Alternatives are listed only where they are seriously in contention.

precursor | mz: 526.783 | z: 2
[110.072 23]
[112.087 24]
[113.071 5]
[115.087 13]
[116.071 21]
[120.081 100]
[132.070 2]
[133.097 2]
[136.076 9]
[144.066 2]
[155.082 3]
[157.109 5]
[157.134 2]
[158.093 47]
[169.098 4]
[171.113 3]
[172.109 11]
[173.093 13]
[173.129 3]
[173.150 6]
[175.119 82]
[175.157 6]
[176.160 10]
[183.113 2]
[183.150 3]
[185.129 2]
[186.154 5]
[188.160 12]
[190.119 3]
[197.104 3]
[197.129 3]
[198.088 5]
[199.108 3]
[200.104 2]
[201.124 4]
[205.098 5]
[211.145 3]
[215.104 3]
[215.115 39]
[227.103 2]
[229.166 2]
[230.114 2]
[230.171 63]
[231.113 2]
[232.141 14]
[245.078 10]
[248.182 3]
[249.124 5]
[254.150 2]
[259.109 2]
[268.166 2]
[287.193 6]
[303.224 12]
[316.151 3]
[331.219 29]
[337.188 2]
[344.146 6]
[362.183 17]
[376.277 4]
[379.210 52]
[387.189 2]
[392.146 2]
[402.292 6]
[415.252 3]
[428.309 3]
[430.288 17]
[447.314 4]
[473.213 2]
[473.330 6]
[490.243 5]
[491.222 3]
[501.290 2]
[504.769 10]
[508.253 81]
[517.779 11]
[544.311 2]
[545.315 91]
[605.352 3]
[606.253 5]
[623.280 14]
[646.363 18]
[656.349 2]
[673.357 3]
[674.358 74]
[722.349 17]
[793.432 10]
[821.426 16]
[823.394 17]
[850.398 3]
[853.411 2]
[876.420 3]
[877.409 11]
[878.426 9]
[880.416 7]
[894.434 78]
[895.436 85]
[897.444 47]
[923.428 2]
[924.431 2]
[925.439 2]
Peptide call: (tmt)-TVDEFGR [0.99]
Modified residues: a TMT 6/10/11-plex tag on the N-terminus | Theoretical neutral mass: 1051.5501 Da | Explained intensity: 62% | Protein match: High light-inducible protein HliA (hliA, Q55019) | Protein positions: 6-12 | Protein's organism: Synechococcus elongatus | Order not fixed by the main ion series: none
Marked peaks:
mz,ion
112.087,immonium R-17
120.081,immonium F
157.109,y(1)-18
158.093,y(1)-17
175.119,y(1)
205.098,internal FG
215.104,internal VD
215.115,y(2)-17
230.171,whole tag
232.141,y(2)
245.078,internal DE
303.224,a(1)
331.219,b(1)
344.146,internal VDE
362.183,y(3)-17
379.210,y(3)
392.146,internal DEF
402.292,a(2)
430.288,b(2)
490.243,y(4)-18
491.222,y(4)-17
508.253,y(4)
517.779,parent-18^2+
545.315,b(3)
606.253,y(5)-17
623.280,y(5)
646.363,a(4)
656.349,b(4)-18
674.358,b(4)
722.349,y(6)
793.432,a(5)
821.426,b(5)

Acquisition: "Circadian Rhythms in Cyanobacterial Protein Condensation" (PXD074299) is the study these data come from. Sample from Synechococcus elongatus PCC 7942 = FACHB-805. Experimental condition: strain: PCC 7942; time: dawn; extract: insoluble pellet fraction. enzyme=trypsin. Acquired on Orbitrap Fusion Lumos with HCD.